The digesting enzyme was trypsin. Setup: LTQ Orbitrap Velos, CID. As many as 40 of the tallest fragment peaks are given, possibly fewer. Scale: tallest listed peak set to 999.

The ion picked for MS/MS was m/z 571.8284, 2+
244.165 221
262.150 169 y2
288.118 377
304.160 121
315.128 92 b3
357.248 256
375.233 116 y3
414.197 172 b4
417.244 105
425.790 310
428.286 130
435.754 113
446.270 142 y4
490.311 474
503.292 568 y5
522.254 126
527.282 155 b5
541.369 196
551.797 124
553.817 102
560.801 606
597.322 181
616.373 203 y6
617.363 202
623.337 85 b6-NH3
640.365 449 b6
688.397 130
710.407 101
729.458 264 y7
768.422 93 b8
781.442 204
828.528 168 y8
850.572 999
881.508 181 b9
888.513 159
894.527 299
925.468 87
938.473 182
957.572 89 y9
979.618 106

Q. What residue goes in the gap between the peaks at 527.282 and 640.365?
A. Difference 113.083, in line with leucine or isoleucine (L/I) (residue mass 113.084).

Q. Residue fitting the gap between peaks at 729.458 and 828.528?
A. The spacing of 99.070 matches valine (V), whose residue mass is 99.068.

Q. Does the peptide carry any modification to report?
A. No reportable modification.

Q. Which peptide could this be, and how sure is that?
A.
1. NAEVLLGALSR: almost certain, 99%

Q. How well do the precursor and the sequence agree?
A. theoretical_mz=571.8300; error=-2.9 ppm.

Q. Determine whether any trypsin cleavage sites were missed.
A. Missed sites: 0.

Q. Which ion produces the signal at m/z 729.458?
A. Peak m/z 729.458 -> y7: the last 7 residues (LLGALSR), charge 1+.

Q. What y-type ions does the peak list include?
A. y2, y3, y4, y5, y6, y7, y8 and y9.